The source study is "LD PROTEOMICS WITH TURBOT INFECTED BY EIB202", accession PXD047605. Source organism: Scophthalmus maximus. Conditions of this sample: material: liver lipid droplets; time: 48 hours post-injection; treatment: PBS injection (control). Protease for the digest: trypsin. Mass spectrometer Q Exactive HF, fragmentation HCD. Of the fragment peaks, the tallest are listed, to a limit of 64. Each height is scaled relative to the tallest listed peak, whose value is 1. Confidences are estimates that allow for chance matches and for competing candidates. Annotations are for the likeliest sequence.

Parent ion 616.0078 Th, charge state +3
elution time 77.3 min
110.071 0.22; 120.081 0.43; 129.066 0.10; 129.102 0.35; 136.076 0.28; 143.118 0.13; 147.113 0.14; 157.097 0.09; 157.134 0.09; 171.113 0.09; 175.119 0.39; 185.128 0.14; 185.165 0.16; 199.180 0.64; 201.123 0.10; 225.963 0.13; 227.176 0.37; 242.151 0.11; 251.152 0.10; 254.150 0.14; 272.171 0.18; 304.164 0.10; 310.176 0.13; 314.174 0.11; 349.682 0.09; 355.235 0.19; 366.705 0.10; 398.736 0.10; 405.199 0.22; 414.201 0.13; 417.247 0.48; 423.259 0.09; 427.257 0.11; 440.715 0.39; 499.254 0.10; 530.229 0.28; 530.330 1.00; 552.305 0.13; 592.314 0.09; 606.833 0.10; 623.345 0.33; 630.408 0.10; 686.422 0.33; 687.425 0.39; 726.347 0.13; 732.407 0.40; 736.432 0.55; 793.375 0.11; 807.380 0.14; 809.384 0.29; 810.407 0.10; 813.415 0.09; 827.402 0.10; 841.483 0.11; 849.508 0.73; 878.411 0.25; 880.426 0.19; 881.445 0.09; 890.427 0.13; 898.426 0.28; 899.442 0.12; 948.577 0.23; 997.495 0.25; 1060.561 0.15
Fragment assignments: {"147.113": "y1", "310.176": "y2", "423.259": "y3", "552.305": "y4", "623.345": "y5", "736.432": "y6", "849.508": "y7", "948.577": "y8", "530.229": "b5", "726.347": "b7", "827.402": "b8", "898.426": "b9", "997.495": "b10", "129.102": "y1-H2O", "809.384": "b8-H2O", "880.426": "b9-H2O", "157.097": "a2", "254.150": "a3", "427.257": "int(ILAE)", "136.076": "Imm-Y"}
Proposed peptide: PSPM(+15.99)TPVTAVILAEIYK
Confidence in the match: fairly confident, 95%
Other possibilities: n/a
Modifications: oxidation on M4 | Elemental formula: C85H140N18O25S | Precursor error: +3.1 ppm | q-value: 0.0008 | Measured neutral mass: 1845.002 Da | Order taken from the database: P1-T5, P6-V7